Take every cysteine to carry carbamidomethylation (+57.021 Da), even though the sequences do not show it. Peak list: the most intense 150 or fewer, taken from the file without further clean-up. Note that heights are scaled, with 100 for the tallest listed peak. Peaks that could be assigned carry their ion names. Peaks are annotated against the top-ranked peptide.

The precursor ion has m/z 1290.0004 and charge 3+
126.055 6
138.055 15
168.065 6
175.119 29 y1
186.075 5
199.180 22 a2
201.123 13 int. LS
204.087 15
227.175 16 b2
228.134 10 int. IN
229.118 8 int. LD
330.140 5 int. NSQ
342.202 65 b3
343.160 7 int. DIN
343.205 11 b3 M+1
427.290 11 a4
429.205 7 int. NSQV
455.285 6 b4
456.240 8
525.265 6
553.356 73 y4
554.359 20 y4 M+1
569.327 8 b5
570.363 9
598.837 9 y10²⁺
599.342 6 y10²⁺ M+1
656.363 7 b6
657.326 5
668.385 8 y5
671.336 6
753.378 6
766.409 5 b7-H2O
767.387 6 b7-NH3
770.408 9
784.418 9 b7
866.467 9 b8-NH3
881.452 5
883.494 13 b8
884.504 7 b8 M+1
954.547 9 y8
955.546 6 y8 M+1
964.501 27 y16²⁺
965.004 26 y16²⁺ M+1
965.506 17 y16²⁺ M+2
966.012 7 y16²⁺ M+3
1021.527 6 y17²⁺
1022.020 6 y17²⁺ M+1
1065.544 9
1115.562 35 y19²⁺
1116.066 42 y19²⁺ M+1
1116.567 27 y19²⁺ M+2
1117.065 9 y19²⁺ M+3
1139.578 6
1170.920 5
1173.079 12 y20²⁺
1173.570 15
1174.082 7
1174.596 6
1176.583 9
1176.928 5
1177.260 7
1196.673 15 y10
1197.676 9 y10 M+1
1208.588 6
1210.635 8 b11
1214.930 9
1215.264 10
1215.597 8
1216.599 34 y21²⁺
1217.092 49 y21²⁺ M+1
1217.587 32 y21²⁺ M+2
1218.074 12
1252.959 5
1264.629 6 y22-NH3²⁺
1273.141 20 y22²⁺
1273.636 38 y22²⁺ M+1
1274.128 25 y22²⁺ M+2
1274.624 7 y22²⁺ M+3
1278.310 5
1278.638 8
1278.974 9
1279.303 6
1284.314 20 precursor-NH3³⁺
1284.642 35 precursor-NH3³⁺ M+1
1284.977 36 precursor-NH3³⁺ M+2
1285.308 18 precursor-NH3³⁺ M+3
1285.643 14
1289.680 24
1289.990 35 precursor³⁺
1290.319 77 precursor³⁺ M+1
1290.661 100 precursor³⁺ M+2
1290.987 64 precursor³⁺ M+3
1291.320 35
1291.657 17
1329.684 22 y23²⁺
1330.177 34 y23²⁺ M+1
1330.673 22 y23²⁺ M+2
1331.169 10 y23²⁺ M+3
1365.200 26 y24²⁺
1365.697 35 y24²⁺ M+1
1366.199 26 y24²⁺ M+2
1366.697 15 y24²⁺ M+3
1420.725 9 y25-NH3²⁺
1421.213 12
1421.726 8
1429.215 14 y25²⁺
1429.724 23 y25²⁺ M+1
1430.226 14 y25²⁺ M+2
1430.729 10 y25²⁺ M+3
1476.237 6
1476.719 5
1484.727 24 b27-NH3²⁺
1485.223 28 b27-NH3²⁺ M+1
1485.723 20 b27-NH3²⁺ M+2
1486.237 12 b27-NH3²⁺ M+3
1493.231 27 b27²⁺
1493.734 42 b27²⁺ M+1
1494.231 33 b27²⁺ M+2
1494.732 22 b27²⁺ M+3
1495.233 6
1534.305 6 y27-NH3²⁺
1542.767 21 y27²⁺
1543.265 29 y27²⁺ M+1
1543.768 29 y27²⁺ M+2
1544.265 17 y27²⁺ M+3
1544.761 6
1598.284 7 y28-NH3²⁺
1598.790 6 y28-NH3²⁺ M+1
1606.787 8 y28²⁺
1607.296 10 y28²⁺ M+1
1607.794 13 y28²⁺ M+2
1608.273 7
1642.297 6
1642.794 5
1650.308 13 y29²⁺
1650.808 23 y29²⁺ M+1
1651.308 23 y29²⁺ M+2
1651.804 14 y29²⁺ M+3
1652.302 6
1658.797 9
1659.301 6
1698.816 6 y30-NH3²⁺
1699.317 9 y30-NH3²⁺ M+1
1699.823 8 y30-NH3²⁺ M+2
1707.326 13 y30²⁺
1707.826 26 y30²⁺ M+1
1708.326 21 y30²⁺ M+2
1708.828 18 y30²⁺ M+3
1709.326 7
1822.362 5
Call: ILDINSQVQQALLSDTSNPAYREDIEASKDHLKR
Reliability: 99%
Also possible: none
Calculated monoisotopic mass: 3866.9763 Da; Mass error: +0.8 ppm; Protein match: Sperm equatorial segment protein 1 (SPESP1, Q6UW49); Protein's organism: Homo sapiens; Stretches of unproven order: T16-S17, P19-D24, I25-E26, S28-K29, H31-K33

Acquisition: Origin (species): Homo sapiens. Recorded for this sample: material: ejaculated spermatozoa. The peptides result from digestion with trypsin. The technique used to fragment the peptides was HCD.